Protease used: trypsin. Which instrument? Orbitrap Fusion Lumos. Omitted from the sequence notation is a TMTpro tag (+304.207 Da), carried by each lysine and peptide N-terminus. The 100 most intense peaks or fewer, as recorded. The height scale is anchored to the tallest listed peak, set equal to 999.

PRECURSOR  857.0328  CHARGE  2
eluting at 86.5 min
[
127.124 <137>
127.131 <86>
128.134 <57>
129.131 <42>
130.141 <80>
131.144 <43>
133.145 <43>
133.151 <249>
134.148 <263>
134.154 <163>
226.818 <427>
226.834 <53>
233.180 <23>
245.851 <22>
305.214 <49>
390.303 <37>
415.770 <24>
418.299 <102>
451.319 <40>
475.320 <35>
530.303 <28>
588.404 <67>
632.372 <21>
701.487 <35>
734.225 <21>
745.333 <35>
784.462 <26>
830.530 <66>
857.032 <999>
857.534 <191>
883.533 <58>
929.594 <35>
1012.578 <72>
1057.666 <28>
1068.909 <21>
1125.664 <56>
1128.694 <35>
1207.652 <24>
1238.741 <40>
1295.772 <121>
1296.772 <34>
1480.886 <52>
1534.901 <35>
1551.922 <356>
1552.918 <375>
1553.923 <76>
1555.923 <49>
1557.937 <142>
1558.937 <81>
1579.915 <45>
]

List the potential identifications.
1. LGLIEVQAPILSR	0.99

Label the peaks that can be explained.
y7 (784.462), y8 (883.533), y9 (1012.578), y10 (1125.664), y11 (1238.741), y12 (1295.772), b1 (418.299), b2 (475.320), b3 (588.404), b4 (701.487), b5 (830.530), b6 (929.594), b7 (1057.666), b8 (1128.694), a1 (390.303), precursor^2 (857.032), whole tag (305.214), tag reporter (127.124), tag reporter (127.131), tag reporter (128.134), tag reporter (129.131), tag reporter (130.141), tag reporter (131.144), tag reporter (133.145), tag reporter (133.151), tag reporter (134.148), tag reporter (134.154), precursor^2+i (857.534), y12+i (1296.772)

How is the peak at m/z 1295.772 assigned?
For m/z 1295.772, the assignment is y12: the last 12 residues (GLIEVQAPILSR), charge 1+.

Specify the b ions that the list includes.
b1, b2, b3, b4, b5, b6, b7 and b8.

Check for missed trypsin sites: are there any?
Zero.

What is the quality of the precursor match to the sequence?
Taking 857.0333 as the calculated m/z, the error equals -0.6 ppm.